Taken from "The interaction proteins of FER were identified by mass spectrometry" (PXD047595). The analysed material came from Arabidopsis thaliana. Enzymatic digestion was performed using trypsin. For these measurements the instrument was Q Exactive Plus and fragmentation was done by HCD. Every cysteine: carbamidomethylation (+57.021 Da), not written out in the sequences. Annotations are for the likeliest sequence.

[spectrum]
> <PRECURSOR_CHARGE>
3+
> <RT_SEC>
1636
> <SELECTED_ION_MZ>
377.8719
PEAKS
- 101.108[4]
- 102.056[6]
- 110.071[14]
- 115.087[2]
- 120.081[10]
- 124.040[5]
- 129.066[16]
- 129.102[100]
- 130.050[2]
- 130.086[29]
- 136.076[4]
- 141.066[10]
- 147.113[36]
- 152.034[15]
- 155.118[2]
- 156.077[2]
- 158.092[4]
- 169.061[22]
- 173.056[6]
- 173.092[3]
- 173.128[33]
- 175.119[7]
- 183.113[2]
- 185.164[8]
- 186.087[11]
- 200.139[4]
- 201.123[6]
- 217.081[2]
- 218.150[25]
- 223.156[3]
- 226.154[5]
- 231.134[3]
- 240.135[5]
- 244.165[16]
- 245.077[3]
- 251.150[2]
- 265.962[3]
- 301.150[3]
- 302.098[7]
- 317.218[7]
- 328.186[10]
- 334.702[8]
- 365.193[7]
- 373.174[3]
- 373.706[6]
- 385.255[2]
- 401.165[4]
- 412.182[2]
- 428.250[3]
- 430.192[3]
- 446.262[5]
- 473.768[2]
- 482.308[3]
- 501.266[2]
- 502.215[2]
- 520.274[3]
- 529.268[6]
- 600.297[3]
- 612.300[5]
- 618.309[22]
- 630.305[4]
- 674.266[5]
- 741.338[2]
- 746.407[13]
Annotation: y1 +K 147.113, y2 +A 218.150, y3 +V 317.218, y4 +E 446.262, y6 +GD 618.309, y7 +K 746.407, y7^2 373.706, y9^2 +SL 473.768, b2 +GQ 186.087, y1-18 129.102, y1-17 130.086, y2-18 200.139, y2-17 201.123, y4-18 428.250, y6-18 600.297, y7-17^2 365.193, b2-17 169.061, a2 158.092, int KGD 301.150, int GDE 302.098, int GDEV 401.165, int KGDE 430.192, imm. K 101.108, imm. E 102.056
Top hit: GQSLKGDEVAK, probability 99%
Modifications: none; Elemental formula: C47H82N14O18; Error: +0.6 ppm; Matched intensity: 58%; Order taken from the database: G1-Q2, S3-L4, G6-D7